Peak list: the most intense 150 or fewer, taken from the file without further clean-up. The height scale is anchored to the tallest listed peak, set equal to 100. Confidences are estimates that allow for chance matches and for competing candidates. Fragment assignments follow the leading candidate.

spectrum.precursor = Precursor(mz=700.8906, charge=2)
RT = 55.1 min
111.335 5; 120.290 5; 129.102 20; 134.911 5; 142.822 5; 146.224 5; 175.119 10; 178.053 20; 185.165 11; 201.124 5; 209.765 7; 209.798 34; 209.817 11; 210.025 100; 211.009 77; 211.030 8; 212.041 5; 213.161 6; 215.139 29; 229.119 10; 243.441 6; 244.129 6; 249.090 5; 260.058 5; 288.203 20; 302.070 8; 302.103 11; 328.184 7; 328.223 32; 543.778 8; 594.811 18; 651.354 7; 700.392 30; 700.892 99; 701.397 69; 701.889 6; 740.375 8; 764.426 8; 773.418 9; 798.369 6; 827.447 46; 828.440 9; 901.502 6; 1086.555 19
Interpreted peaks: y1+ +R = 175.12, y2+ +L = 288.20, y6+ = 773.42, y7+ +K = 901.50, y10++ +DTA = 594.81, y11++ +L = 651.35, b2+ +VL = 213.16, b3+ +D = 328.18, a2+ = 185.17, precursor++ = 700.89, precursor++ isotope = 701.40
Interpretation: VLDTAKNEIELR
Estimated confidence: 99%
Modified residues: none | Elemental formula: C60H105N17O21 | Bond coverage: 7 of 11 | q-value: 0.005 | Source protein: DNA-directed RNA polymerase subunit beta (rpoB, A0A3Q8CXX9) | Residues: 1141-1152 | Observed mass: 1399.767 Da

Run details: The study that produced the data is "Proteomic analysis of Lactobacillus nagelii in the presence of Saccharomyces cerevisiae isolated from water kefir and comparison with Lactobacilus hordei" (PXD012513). Sample conditions: organism: Liquorilactobacillus hordei; strain: TMW 1.1822; material: whole culture cells; treatment: none (single culture); time: 10 hour; medium: water kefir medium. Protein digestion was performed with trypsin. For these measurements the instrument was Q Exactive HF and fragmentation was done by HCD.